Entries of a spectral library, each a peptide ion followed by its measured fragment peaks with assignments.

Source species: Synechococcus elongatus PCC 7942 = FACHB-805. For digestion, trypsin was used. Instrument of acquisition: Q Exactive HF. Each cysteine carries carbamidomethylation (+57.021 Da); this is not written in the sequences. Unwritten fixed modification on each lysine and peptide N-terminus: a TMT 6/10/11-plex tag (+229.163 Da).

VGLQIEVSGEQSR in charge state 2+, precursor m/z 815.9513
110.072 / 0.088 | 112.087 / 0.051 (imm. R-NH3) | 115.087 / 0.053 | 116.071 / 0.042 | 120.081 / 0.194
136.076 / 0.228 | 143.118 / 0.031 | 155.082 / 0.026 | 158.093 / 0.113 (y1-NH3) | 167.093 / 0.038
171.077 / 0.035 | 171.113 / 0.026 | 173.150 / 0.055 | 175.119 / 0.342 (y1) | 175.157 / 0.033
176.160 / 0.065 | 183.149 / 0.026 | 186.153 / 0.047 | 187.072 / 0.039 | 188.160 / 0.076
197.129 / 0.031 | 199.072 / 0.109 | 207.113 / 0.052 | 209.056 / 0.028 | 216.098 / 0.204
226.082 / 0.105 | 226.119 / 0.031 | 230.170 / 1.000 (intact tag) | 235.108 / 0.058 | 240.098 / 0.029
244.093 / 0.256 | 245.124 / 0.026 (y2-NH3) | 248.181 / 0.206 | 249.160 / 0.031 | 258.109 / 0.025
262.151 / 0.031 (y2) | 268.093 / 0.042 | 272.172 / 0.040 | 274.104 / 0.024 (int(SGE)) | 283.144 / 0.038
286.104 / 0.026 | 299.172 / 0.040 (int(GLQ)) | 301.244 / 0.191 (a1) | 313.114 / 0.241 | 328.114 / 0.070
329.239 / 0.170 (b1) | 331.125 / 0.101 | 331.218 / 0.035 | 356.157 / 0.030 | 358.229 / 0.025
359.213 / 0.046 | 376.276 / 0.223 | 386.260 / 0.141 (b2) | 390.210 / 0.088 (y3) | 398.171 / 0.025
415.161 / 0.032 | 432.188 / 0.041 | 441.198 / 0.033 | 447.313 / 0.150 | 460.183 / 0.070
471.350 / 0.068 (a3) | 499.344 / 0.102 (b3) | 547.293 / 0.025 | 558.346 / 0.034 | 576.275 / 0.028 (y5)
576.356 / 0.138 | 599.408 / 0.032 (a4) | 627.403 / 0.149 (b4) | 631.325 / 0.061 | 643.362 / 0.024
663.305 / 0.031 (y6) | 691.383 / 0.071 | 740.487 / 0.060 (b5) | 762.374 / 0.065 (y7) | 762.421 / 0.101
763.887 / 0.041 | 806.947 / 0.027 (precursor-H2O²⁺) | 807.448 / 0.058 | 869.530 / 0.115 (b6) | 877.447 / 0.121
891.416 / 0.042 (y8) | 968.598 / 0.038 (b7) | 990.532 / 0.075 | 1004.500 / 0.069 (y9) | 1092.537 / 0.025
1132.559 / 0.039 (y10) | 1153.595 / 0.025 | 1154.596 / 0.041 | 1242.700 / 0.024 | 1273.696 / 0.024
1302.667 / 0.114 (y12) | 1303.669 / 0.131 (y12 M+1) | 1401.735 / 0.045 | 1402.739 / 0.051 | 1455.753 / 0.024
1456.753 / 0.041 | 1458.768 / 0.053 | 1472.774 / 0.048 | 1473.772 / 0.198 | 1476.782 / 0.134
Match confidence: very high, 99%

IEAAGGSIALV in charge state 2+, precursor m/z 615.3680
110.072 / 0.022 | 118.087 / 0.025 (y1) | 120.081 / 0.022 | 136.076 / 0.046 | 145.061 / 0.016 (int(GS))
155.118 / 0.016 | 156.077 / 0.017 | 157.134 / 0.181 (int(IA-CO)) | 173.129 / 0.028 (int(SI-CO)) | 174.087 / 0.011
175.119 / 0.034 | 184.072 / 0.157 (int(GGS-H2O)) | 185.129 / 0.114 (int(IA)) | 185.165 / 0.026 | 201.123 / 0.017 (int(SI))
202.082 / 0.018 (int(GGS)) | 211.255 / 0.011 | 211.268 / 0.011 | 230.170 / 0.156 (intact tag) | 231.170 / 0.155 (y2)
248.181 / 0.026 | 255.109 / 0.025 | 256.093 / 0.019 | 301.207 / 0.011 | 307.689 / 0.068
315.259 / 0.060 (a1) | 327.195 / 0.015 | 336.200 / 0.110 | 343.254 / 0.106 (b1) | 364.711 / 0.052
376.276 / 0.045 | 385.224 / 0.035 | 390.216 / 0.019 | 394.230 / 0.047 | 399.222 / 0.108
407.735 / 0.014 | 408.226 / 0.042 | 414.291 / 0.012 | 441.766 / 0.046 | 444.302 / 0.022 (a2)
463.308 / 0.025 | 472.297 / 0.155 (b2) | 489.360 / 0.012 | 502.327 / 0.012 (y5) | 515.339 / 0.031 (a3)
525.324 / 0.014 (b3-H2O) | 543.334 / 0.242 (b3) | 586.377 / 0.027 | 596.361 / 0.027 (b4-H2O) | 626.371 / 0.022
671.393 / 0.134 (b5) | 700.421 / 0.012 (a6) | 728.414 / 0.367 (b6) | 785.436 / 0.021 | 787.451 / 0.210 (a7)
796.433 / 0.013 | 797.436 / 0.672 (b7-H2O) | 814.444 / 0.025 | 815.446 / 1.000 (b7) | 882.523 / 0.014
900.535 / 0.061 (a8) | 910.520 / 0.089 (b8-H2O) | 927.544 / 0.012 | 928.531 / 0.164 (b8) | 971.574 / 0.015 (a9)
999.568 / 0.156 (b9)
Match confidence: very high, 99%

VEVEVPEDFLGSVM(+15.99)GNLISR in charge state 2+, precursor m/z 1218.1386
110.072 / 0.049 | 112.087 / 0.027 (imm. R-NH3) | 115.087 / 0.017 | 116.071 / 0.019 | 120.081 / 0.087 (imm. F)
136.076 / 0.094 | 141.102 / 0.018 | 158.093 / 0.039 (y1-NH3) | 167.093 / 0.026 | 173.150 / 0.037
175.119 / 0.192 (y1) | 175.157 / 0.022 | 176.160 / 0.047 | 183.113 / 0.018 (int(IS-H2O)) | 183.149 / 0.018
185.092 / 0.025 | 186.153 / 0.031 | 188.160 / 0.044 | 197.129 / 0.030 (int(VP)) | 199.108 / 0.025 (int(PE-CO))
201.124 / 0.027 (int(IS)) | 211.144 / 0.018 | 212.103 / 0.032 | 213.087 / 0.039 | 226.119 / 0.029
227.103 / 0.034 (int(PE)) | 228.135 / 0.021 (int(NL)) | 229.119 / 0.025 (int(EV)) | 229.167 / 0.021 | 230.171 / 0.645 (intact tag)
245.124 / 0.045 (y2-NH3) | 248.181 / 0.124 | 262.151 / 0.035 (y2) | 284.124 / 0.025 | 285.156 / 0.028 (int(GNL))
301.208 / 0.022 | 301.244 / 0.227 (a1) | 329.239 / 0.302 (b1) | 342.130 / 0.065 (int(PED)) | 358.209 / 0.018 (y3-NH3)
359.214 / 0.019 | 375.235 / 0.027 (y3) | 376.276 / 0.082 | 383.192 / 0.019 | 414.292 / 0.021
429.247 / 0.025 | 430.287 / 0.095 (a2) | 446.246 / 0.023 | 458.282 / 0.553 (b2) | 461.204 / 0.024
488.320 / 0.021 (y4) | 489.199 / 0.030 (int(PEDF)) | 529.355 / 0.090 (a3) | 547.293 / 0.021 | 557.350 / 0.253 (b3)
569.227 / 0.029 | 585.335 / 0.024 (y5-NH3) | 648.342 / 0.018 | 658.398 / 0.161 (a4) | 659.387 / 0.084 (y6)
676.336 / 0.059 | 686.393 / 1.000 (b4) | 742.421 / 0.038 (y7-CH4SO) | 757.466 / 0.094 (a5) | 785.461 / 0.435 (b5)
798.448 / 0.018 | 985.546 / 0.052 (y10-CH4SO) | 1011.554 / 0.020 (b7) | 1067.522 / 0.018 | 1098.631 / 0.022 (y11-CH4SO)
1126.584 / 0.094 (b8) | 1177.636 / 0.033 | 1186.140 / 0.130 (precursor-CH4SO²⁺) | 1186.642 / 0.427 | 1239.575 / 0.018
1245.697 / 0.185 (y12-CH4SO) | 1273.652 / 0.030 (b9) | 1284.744 / 0.018 | 1309.695 / 0.019 (y12) | 1355.744 / 0.018
1360.725 / 0.040 (y13-CH4SO) | 1386.739 / 0.021 (b10) | 1387.740 / 0.022 (b10 M+1) | 1568.809 / 0.018 | 1569.800 / 0.035
1586.819 / 0.328 (y15-CH4SO) | 1587.823 / 0.359 (y15-CH4SO M+1) | 1602.865 / 0.018 | 1650.817 / 0.031 (y15) | 1651.822 / 0.049 (y15 M+1)
1685.885 / 0.050 (y16-CH4SO) | 1686.890 / 0.082 (y16-CH4SO M+1) | 1814.935 / 0.045 (y17-CH4SO) | 1815.935 / 0.061 (y17-CH4SO M+1) | 1913.999 / 0.026 (y18-CH4SO)
1915.006 / 0.049 (y18-CH4SO M+1) | 2043.050 / 0.021 (b17-H2O) | 2044.053 / 0.054 | 2143.126 / 0.022 | 2214.154 / 0.060
Match confidence: very high, 99%

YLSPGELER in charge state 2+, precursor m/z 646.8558
110.072 / 0.105 | 112.087 / 0.099 (imm. R-NH3) | 113.071 / 0.031 | 114.103 / 0.025 | 115.087 / 0.063
116.071 / 0.092 | 120.081 / 0.029 | 136.076 / 0.092 (imm. Y) | 141.102 / 0.043 | 154.061 / 0.025
155.082 / 0.092 (int(PG)) | 157.109 / 0.035 (y1-H2O) | 158.093 / 0.141 (y1-NH3) | 169.097 / 0.060 | 169.133 / 0.027
172.072 / 0.020 | 172.108 / 0.023 | 173.150 / 0.060 | 175.119 / 0.781 (y1) | 175.156 / 0.045
176.160 / 0.091 | 186.153 / 0.050 | 187.071 / 0.023 (int(GE)) | 188.160 / 0.119 | 197.128 / 0.027
201.123 / 0.027 (int(LS)) | 215.139 / 0.054 (int(EL-CO)) | 226.119 / 0.048 | 227.102 / 0.024 | 229.167 / 0.035
230.170 / 1.000 (intact tag) | 242.113 / 0.021 (int(SPG)) | 243.134 / 0.080 (int(EL)) | 248.181 / 0.185 | 252.098 / 0.020
256.129 / 0.037 | 269.124 / 0.082 | 284.124 / 0.216 (int(PGE)) | 287.135 / 0.054 (y2-NH3) | 289.207 / 0.032
300.156 / 0.026 (int(GEL)) | 304.161 / 0.037 (y2) | 317.202 / 0.043 | 343.161 / 0.022 | 346.229 / 0.019
347.124 / 0.024 | 351.203 / 0.022 | 359.213 / 0.021 | 365.239 / 0.232 (a1) | 369.214 / 0.030
371.156 / 0.044 (int(SPGE)) | 374.224 / 0.087 | 376.276 / 0.030 | 382.209 / 0.031 | 393.233 / 0.402 (b1)
397.208 / 0.098 (int(PGEL)) | 400.220 / 0.057 (y3-NH3) | 417.246 / 0.215 (y3) | 478.323 / 0.066 (a2) | 484.240 / 0.019
506.318 / 0.302 (b2) | 513.314 / 0.056 | 526.251 / 0.074 (int(PGELE)) | 542.350 / 0.059 | 543.277 / 0.027
544.261 / 0.022 | 559.328 / 0.034 | 565.355 / 0.053 (a3) | 570.344 / 0.059 | 575.340 / 0.069 (b3-H2O)
593.350 / 0.394 (b3) | 603.309 / 0.028 (y5) | 618.366 / 0.023 | 640.331 / 0.059 | 643.398 / 0.022
653.382 / 0.025 | 666.311 / 0.020 | 668.295 / 0.051 | 671.392 / 0.057 | 683.336 / 0.088 (y6-NH3)
685.363 / 0.026 | 700.363 / 0.200 (y6) | 747.424 / 0.149 (b5) | 755.441 / 0.023 | 770.368 / 0.039 (y7-NH3)
784.432 / 0.021 | 787.396 / 0.156 (y7) | 848.473 / 0.125 (a6) | 854.989 / 0.021 | 876.467 / 0.330 (b6)
891.009 / 0.038 | 900.479 / 0.205 (y8) | 989.549 / 0.059 (b7) | 1063.542 / 0.132 | 1117.554 / 0.051
1118.581 / 0.058 | 1120.569 / 0.028 | 1134.579 / 0.216 | 1135.579 / 0.484 | 1267.749 / 0.040
Match confidence: very high, 99%

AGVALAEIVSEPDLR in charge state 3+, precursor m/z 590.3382
110.072 / 0.028 | 112.087 / 0.021 (imm. R-NH3) | 113.071 / 0.011 | 115.087 / 0.020 | 116.071 / 0.019
120.081 / 0.058 | 136.076 / 0.052 | 141.102 / 0.012 | 155.082 / 0.019 | 156.113 / 0.034
157.109 / 0.014 (y1-H2O) | 157.134 / 0.019 (int(AL-CO)) | 158.093 / 0.070 (y1-NH3) | 159.092 / 0.023 | 159.113 / 0.013 (int(VS-CO))
167.082 / 0.013 | 167.093 / 0.020 | 169.097 / 0.023 (int(VS-H2O)) | 173.092 / 0.026 (int(AE-CO)) | 173.150 / 0.013
175.119 / 0.297 (y1) | 177.103 / 0.011 | 183.149 / 0.013 | 184.061 / 0.020 | 185.092 / 0.016 (int(PD-CO))
185.129 / 0.031 (int(AL)) | 185.165 / 0.058 (int(IV-CO)) | 187.108 / 0.025 (int(VS)) | 188.160 / 0.010 | 189.087 / 0.018 (int(SE-CO))
197.129 / 0.031 | 199.071 / 0.017 (int(SE-H2O)) | 201.087 / 0.131 (int(AE)) | 201.123 / 0.023 (int(DL-CO)) | 209.092 / 0.016
211.329 / 0.036 | 211.339 / 0.012 | 213.087 / 0.103 (int(PD)) | 213.160 / 0.022 (int(IV)) | 215.139 / 0.050 (int(EI-CO))
217.082 / 0.020 (int(SE)) | 228.171 / 0.016 | 229.118 / 0.014 (int(DL)) | 229.155 / 0.010 | 230.170 / 0.163 (intact tag)
243.134 / 0.022 (int(EI)) | 248.181 / 0.064 | 250.645 / 0.012 (y4²⁺) | 253.166 / 0.014 | 264.671 / 0.021
270.193 / 0.013 (y2-H2O) | 271.176 / 0.079 (y2-NH3) | 273.213 / 0.020 (a1) | 273.684 / 0.011 | 280.166 / 0.014
288.203 / 1.000 (y2) | 298.140 / 0.018 | 298.176 / 0.011 | 301.207 / 0.053 (b1) | 304.162 / 0.012
314.171 / 0.031 (int(LAE)) | 321.213 / 0.061 | 324.119 / 0.019 | 326.171 / 0.045 (int(PDL)) | 343.197 / 0.017
356.731 / 0.061 | 357.177 / 0.015 | 358.229 / 0.069 (b2) | 376.276 / 0.083 | 386.203 / 0.022 (y3-NH3)
403.230 / 0.017 (y3) | 414.291 / 0.018 | 429.303 / 0.083 (a3) | 440.251 / 0.017 | 457.297 / 0.250 (b3)
465.246 / 0.010 | 483.256 / 0.122 (y4-NH3) | 500.283 / 0.248 (y4) | 500.339 / 0.040 (a4) | 527.329 / 0.013
528.335 / 0.686 (b4) | 561.360 / 0.019 | 611.315 / 0.020 (y5-H2O) | 613.423 / 0.063 (a5) | 629.326 / 0.059 (y5)
632.397 / 0.015 | 641.418 / 0.549 (b5) | 684.461 / 0.022 (a6) | 698.348 / 0.016 (y6-H2O) | 712.456 / 0.369 (b6)
716.357 / 0.342 (y6) | 797.416 / 0.013 (y7-H2O) | 813.503 / 0.081 (a7) | 815.426 / 0.231 (y7) | 841.498 / 0.571 (b7)
928.510 / 0.067 (y8) | 954.583 / 0.041 (b8) | 963.464 / 0.010 | 1057.553 / 0.028 (y9) | 1128.589 / 0.012 (y10)
Match confidence: very high, 99%